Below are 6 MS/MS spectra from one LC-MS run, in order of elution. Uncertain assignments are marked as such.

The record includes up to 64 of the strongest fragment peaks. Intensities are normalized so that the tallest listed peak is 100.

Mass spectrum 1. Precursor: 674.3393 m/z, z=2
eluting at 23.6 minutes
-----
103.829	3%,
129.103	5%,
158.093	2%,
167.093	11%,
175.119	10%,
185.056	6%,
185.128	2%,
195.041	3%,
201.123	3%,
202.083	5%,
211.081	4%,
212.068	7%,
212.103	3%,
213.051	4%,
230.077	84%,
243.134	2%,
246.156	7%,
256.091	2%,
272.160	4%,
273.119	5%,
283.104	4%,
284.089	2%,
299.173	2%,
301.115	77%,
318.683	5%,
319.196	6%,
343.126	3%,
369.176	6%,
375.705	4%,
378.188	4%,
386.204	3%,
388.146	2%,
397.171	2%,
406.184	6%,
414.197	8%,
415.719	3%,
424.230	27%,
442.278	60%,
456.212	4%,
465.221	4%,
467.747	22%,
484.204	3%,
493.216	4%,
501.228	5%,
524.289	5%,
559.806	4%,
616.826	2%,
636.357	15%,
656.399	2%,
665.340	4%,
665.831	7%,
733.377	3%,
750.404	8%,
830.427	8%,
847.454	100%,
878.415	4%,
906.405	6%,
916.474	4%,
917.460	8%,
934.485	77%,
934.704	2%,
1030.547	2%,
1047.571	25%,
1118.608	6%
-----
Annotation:
158.09 y1-NH3+
175.12 y1+
185.13 internal AL
201.12 internal LS
202.08 a2+
212.07 b2-H2O+
212.10 internal PN
213.05 b2-NH3+
230.08 b2+
246.16 y2+
272.16 internal ALS
273.12 a3+
283.10 b3-H2O+
284.09 b3-NH3+
299.17 internal NAL
301.12 b3+
375.71 y6++
386.20 a4+
397.17 b4-NH3+
406.18 internal PNH[+57.0215]
414.20 b4+
415.72 y7-NH3++
424.23 y7++
442.28 y4+
467.75 y8++
484.20 b5-NH3+
493.22 internal SPNH[+57.0215]
501.23 b5+
524.29 y9++
559.81 y10++
616.83 y11++
636.36 y5+
665.34 parent-H2O++
665.83 parent-NH3++
733.38 y6-NH3+
750.40 y6+
830.43 y7-NH3+
847.45 y7+
878.42 a8+
906.41 b8+
916.47 y8-H2O+
917.46 y8-NH3+
934.49 y8+
1030.55 y9-NH3+
1047.57 y9+
1118.61 y10+
Shortlist:
* DNALSPNH[+57.0215]PVAR (very likely, 90%)
Elemental formula: C56H90N20O19
Precursor mass error: -3.8 ppm
Intensity explained: 90%
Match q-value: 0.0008
Taxon: Clostridioides difficile

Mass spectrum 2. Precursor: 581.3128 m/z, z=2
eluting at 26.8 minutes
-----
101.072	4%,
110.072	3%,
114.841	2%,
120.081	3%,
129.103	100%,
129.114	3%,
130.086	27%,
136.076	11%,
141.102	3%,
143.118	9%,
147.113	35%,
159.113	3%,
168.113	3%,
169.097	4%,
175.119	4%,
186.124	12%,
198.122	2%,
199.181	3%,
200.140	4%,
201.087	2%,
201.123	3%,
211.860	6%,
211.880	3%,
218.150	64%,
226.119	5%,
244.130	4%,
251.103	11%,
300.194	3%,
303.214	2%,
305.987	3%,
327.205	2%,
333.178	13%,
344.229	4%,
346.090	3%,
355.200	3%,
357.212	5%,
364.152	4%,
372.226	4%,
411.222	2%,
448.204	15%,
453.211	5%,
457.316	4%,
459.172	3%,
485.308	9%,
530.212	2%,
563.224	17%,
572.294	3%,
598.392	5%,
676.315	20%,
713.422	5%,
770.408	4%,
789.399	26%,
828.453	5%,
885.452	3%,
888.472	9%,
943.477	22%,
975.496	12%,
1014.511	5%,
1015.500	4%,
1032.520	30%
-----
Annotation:
129.10 y1-H2O+
130.09 y1-NH3+
147.11 y1+
168.11 b2-H2O+
169.10 b2-NH3+
186.12 b2+
200.14 y2-H2O+
201.12 y2-NH3+
218.15 y2+
226.12 internal GSV-H2O
244.13 internal GSV
300.19 internal SVL
333.18 y3+
344.23 a4+
346.09 internal DDD
355.20 b4-NH3+
357.21 b7++
372.23 b4+
448.20 y4+
457.32 a5+
459.17 internal LDDD
485.31 b5+
572.29 parent-NH3++
598.39 b6+
676.32 y6+
713.42 b7+
789.40 y7+
828.45 b8+
888.47 y8+
943.48 b9+
975.50 y9+
1014.51 b10+
1015.50 y10-NH3+
1032.52 y10+
Shortlist:
* KGSVLLDDDAK picked at isotope +1 (near certain, 99%)
Elemental formula: C49H85N13O19
Intensity explained: 80%
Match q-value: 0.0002
Taxon: Clostridioides difficile

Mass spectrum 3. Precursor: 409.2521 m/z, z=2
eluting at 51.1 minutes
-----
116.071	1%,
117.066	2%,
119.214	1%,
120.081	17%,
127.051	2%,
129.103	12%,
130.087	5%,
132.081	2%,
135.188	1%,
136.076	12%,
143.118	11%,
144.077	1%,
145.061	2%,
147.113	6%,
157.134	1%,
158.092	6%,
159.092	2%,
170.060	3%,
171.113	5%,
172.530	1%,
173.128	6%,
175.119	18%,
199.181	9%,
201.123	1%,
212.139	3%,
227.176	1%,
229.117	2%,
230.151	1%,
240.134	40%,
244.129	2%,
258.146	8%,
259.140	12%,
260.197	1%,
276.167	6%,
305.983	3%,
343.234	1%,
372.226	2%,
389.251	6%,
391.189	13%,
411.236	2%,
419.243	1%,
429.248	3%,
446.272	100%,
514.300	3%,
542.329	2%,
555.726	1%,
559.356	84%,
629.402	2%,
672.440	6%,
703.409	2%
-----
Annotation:
117.07 a2+
127.05 b2-H2O+
143.12 internal LG-CO
145.06 b2+
158.09 y1-NH3+
171.11 internal LG
173.13 internal SI-CO
175.12 y1+
199.18 internal IL-CO
201.12 internal SI
227.18 internal IL
230.15 a3+
240.13 b3-H2O+
258.15 b3+
259.14 y2-NH3+
276.17 y2+
372.23 y3-NH3+
389.25 y3+
429.25 y4-NH3+
446.27 y4+
542.33 y5-NH3+
559.36 y5+
672.44 y6+
Shortlist:
* GSILGLTR picked at isotope +1 (near certain, 99%)
Elemental formula: C35H65N11O11
Intensity explained: 77%
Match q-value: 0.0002
Taxon: Clostridioides difficile

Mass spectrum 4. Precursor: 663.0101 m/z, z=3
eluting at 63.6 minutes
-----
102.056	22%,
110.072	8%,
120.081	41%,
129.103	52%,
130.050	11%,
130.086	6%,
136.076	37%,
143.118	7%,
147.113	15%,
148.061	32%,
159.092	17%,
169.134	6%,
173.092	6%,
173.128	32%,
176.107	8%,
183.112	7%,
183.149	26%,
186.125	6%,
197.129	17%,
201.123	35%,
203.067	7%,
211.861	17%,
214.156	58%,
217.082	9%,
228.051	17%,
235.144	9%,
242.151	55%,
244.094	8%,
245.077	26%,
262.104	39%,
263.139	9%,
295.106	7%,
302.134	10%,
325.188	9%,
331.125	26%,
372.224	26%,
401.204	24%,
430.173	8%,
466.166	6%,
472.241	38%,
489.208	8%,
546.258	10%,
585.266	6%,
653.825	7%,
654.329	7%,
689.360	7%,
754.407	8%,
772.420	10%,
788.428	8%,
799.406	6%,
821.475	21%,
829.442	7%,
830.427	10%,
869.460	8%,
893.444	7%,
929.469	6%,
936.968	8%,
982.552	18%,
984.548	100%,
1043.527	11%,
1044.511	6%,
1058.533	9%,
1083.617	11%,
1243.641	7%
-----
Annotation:
102.06 imm(E)
130.05 y1-H2O+
148.06 y1+
159.09 imm(W)
173.13 a2+
183.11 b2-H2O+
201.12 b2+
244.09 y2-H2O+
245.08 y2-NH3+
262.10 y2+
325.19 internal PIN
331.13 internal SEN
430.17 internal ENW
472.24 y4+
830.43 y7+
893.44 y15++
936.97 y16++
1043.53 b9+
1058.53 y9+
1243.64 y11+
Shortlist:
* ISENWLGKDITKEPINE picked at isotope +1 (near certain, 98%)
Elemental formula: C88H140N22O30
Intensity explained: 33%
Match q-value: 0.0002
Taxon: Clostridioides difficile

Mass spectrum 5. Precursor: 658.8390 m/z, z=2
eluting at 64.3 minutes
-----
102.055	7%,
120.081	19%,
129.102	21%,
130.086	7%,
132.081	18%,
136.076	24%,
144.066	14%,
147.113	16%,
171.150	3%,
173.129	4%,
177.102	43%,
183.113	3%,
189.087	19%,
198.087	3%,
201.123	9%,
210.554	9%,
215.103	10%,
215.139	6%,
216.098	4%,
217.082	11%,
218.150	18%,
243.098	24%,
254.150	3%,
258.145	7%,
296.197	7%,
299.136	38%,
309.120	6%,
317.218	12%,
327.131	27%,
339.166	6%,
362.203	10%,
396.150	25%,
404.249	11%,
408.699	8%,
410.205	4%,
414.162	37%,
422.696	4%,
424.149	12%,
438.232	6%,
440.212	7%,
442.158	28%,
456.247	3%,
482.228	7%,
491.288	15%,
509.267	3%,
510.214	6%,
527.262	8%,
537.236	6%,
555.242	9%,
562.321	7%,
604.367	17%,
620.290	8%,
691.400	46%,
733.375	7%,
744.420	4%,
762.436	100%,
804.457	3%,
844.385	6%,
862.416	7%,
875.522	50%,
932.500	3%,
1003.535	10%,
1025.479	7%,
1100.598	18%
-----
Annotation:
129.10 y1-H2O+
130.09 y1-NH3+
147.11 y1+
189.09 a2+
201.12 y2-NH3+
217.08 b2+
218.15 y2+
258.15 internal SVA
317.22 y3+
327.13 internal TN[-17.0265]GA
339.17 internal N[-17.0265]GAL
404.25 y4+
414.16 a5+
424.15 b5-H2O+
442.16 b5+
491.29 y5+
537.24 b6-H2O+
555.24 b6+
604.37 y6+
691.40 y7+
744.42 y8-H2O+
762.44 y8+
875.52 y9+
1100.60 y12+
Shortlist:
* DTN[-17.0265]GALASLSSVAK (likely, 70%)
* anything else (long shot, 30%)

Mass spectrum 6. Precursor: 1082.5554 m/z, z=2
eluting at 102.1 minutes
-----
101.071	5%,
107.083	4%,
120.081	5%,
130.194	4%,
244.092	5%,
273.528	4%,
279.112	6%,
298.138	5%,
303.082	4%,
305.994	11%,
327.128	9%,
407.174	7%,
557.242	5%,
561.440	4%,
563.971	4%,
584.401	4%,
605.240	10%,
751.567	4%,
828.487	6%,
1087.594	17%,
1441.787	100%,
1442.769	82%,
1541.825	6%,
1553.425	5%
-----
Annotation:
101.07 imm(Q)
120.08 imm(F)
244.09 internal QD
279.11 b2+
407.17 b3+
605.24 b5-H2O+
828.49 y8+
1087.59 y11+
1441.79 y15+
Shortlist:
* FMQDTVPTGVGAMAAILGLDR picked at isotope +1 (very likely, 90%)
Elemental formula: C94H155N25O29S2
Intensity explained: 51%
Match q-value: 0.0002
Taxon: Clostridioides difficile

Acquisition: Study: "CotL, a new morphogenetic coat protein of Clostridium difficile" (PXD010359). Species sampled: Clostridioides difficile 630. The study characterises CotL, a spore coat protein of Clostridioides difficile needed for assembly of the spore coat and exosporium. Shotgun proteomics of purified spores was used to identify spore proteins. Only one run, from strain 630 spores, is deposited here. Sample details: strain: 630; material: spores; extract: total spore proteins, urea 8 M. Protein digestion was performed with trypsin. MS/MS on Q Exactive HF, fragmentation by HCD.